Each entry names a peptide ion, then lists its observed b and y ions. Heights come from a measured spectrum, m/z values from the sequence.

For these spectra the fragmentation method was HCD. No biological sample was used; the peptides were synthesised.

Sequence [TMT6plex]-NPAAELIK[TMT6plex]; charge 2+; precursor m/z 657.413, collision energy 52
344.2131;999 b1
376.2757;460 y1
441.2659;200 b2
489.3598;170 y2
512.3030;240 b3
583.3401;140 b4
602.4438;60 y3
712.3827;150 b5
731.4865;20 y4
802.5236;20 y5
825.4668;20 b6

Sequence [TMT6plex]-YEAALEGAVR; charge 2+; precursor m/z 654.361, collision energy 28
175.1190;749 y1
393.2336;250 b1
402.2459;999 y4
522.2761;500 b2
664.3503;500 b4
777.4344;250 b5
786.4468;250 y8
906.4770;500 b6
915.4894;250 y9
1034.5356;250 b8

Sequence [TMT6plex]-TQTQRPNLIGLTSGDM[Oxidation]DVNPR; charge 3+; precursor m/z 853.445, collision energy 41
175.1190;360 y1
272.1717;420 y2
331.2179;190 b1
386.2146;90 y3
422.7455;90 b5^2
459.2765;180 b2
485.2831;999 y4
528.2934;140 b7^2
560.3242;170 b3
584.8354;130 b8^2
600.3100;140 y5
641.3774;120 b9^2
669.8882;260 b10^2
688.3827;170 b4
726.4302;130 b11^2
776.9540;80 b12^2
820.4701;50 b13^2
848.9808;50 b14^2
906.4943;240 b15^2
1055.5795;30 b7

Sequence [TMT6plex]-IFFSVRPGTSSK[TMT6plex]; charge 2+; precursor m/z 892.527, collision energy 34
343.2543;919 b1
376.2757;230 y1
403.2345;30 y6^2
463.3078;120 y2
481.2850;50 y7^2
490.3227;350 b2
530.8193;60 y8^2
550.3398;100 y3
574.3353;60 y9^2
637.3911;200 b3
647.8694;40 y10^2
651.3875;30 y4
661.3770;40 b10^2
704.8929;80 b11^2
708.4089;40 y5
721.4037;110 y11^2
724.4232;180 b4
805.4617;999 y6
823.4915;160 b5
961.5628;80 y7
979.5927;320 b6
1060.6312;50 y8
1147.6632;150 y9
1234.7146;30 b9
1294.7317;180 y10
1408.7786;50 b11
1441.8000;430 y11

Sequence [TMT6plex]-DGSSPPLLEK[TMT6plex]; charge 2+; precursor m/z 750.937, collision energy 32
345.1971;370 b1
376.2757;599 y1
402.2186;130 b2
414.7733;30 y5^2
463.2996;360 y6^2
489.2506;340 b3
505.3183;330 y2
550.3317;50 y8^2
576.2827;939 b4
618.4024;250 y3
673.3354;50 b5
731.4865;60 y4
828.5392;290 y5
883.4723;210 b7
925.5920;999 y6
996.5563;200 b8
1012.6240;170 y7
1099.6560;60 y8
1125.5989;250 b9
1156.6775;260 y9

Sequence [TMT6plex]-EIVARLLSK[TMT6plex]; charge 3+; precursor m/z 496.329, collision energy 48
359.2128;999 b1
376.2757;370 y1
399.7554;260 b5^2
456.2974;30 b6^2
458.8107;40 y6^2
463.3078;839 y2
472.2969;989 b2
508.3449;50 y7^2
512.8395;30 b7^2
556.3555;30 b8^2
564.8870;100 y8^2
571.3653;649 b3
576.3918;350 y3
642.4024;240 b4
689.4759;150 y4